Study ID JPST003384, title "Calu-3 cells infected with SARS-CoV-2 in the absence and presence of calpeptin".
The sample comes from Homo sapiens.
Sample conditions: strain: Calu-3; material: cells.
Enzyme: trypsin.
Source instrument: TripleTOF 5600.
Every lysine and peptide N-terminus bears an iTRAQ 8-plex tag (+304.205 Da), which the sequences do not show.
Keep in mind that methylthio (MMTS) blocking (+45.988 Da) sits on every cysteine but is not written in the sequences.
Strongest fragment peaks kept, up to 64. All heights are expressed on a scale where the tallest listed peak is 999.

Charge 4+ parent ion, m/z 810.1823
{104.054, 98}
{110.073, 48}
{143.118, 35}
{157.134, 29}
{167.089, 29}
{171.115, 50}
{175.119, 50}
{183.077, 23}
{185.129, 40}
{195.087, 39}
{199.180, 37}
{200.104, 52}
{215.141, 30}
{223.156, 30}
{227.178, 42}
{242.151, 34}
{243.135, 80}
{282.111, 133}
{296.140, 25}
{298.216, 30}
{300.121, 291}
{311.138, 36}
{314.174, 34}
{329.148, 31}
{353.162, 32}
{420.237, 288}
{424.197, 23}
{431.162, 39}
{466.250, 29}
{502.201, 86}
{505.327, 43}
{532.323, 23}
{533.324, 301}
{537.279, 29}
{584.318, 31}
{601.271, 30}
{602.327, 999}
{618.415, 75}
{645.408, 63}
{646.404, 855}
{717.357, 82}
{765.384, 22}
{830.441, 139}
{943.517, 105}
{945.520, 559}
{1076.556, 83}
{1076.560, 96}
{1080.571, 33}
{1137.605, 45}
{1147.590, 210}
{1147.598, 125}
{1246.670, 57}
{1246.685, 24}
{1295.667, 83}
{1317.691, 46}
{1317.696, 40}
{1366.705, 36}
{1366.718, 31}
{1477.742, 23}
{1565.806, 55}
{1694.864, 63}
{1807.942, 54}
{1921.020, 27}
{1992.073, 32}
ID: DLLPSDMAVALLEAQAGTGHIIDPATSAR
Est. probability: 0.99
Not ruled out: -
Modifications: only the fixed ones
Mass error: -0.5 ppm
Intensity explained: 88%
Cleavages seen: 20 of 28
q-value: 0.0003
Protein match: Plectin (PLEC, Q15149)
Organism: Homo sapiens
Measured neutral mass: 3236.700 Da
Order not shown by the fragments: P4-D6, A14-Q15, G17-T18, P24-A28
Annotated peaks: [(175.119, "y1 +R"), (602.327, "y6"), (717.357, "y7 +D"), (830.441, "y8 +I"), (943.517, "y9 +I"), (1080.571, "y10 +H"), (1137.605, "y11 +G"), (1295.667, "y13 +GT"), (1366.705, "y14 +A"), (1565.806, "y16 +AQ"), (1694.864, "y17 +E"), (1807.942, "y18 +L"), (1921.020, "y19 +L"), (1992.073, "y20 +A"), (420.237, "b1 +D"), (533.324, "b2 +L"), (646.404, "b3 +L"), (945.520, "b6 +PSD"), (1076.560, "b7 +M"), (1147.598, "b8 +A"), (1246.670, "b9 +V"), (1317.696, "b10 +A"), (584.318, "y6-H2O"), (1477.742, "y15-NH3"), (505.327, "a2"), (618.415, "a3"), (143.118, "int(AV-CO)"), (157.134, "int(AL-CO)"), (171.115, "int(AV)"), (185.129, "int(AL)"), (195.087, "int(GH)"), (199.180, "int(LL-CO)"), (200.104, "int(AQ)"), (215.141, "int(LE-CO)"), (227.178, "int(LL)"), (242.151, "int(AVA)"), (243.135, "int(LE)"), (282.111, "int(PSD-H2O)"), (300.121, "int(PSD)"), (311.138, "int(EAQ-H2O)"), (314.174, "int(LEA)"), (329.148, "int(EAQ)"), (431.162, "int(PSDM)"), (502.201, "int(PSDMA)"), (104.054, "M immonium"), (110.073, "H immonium")]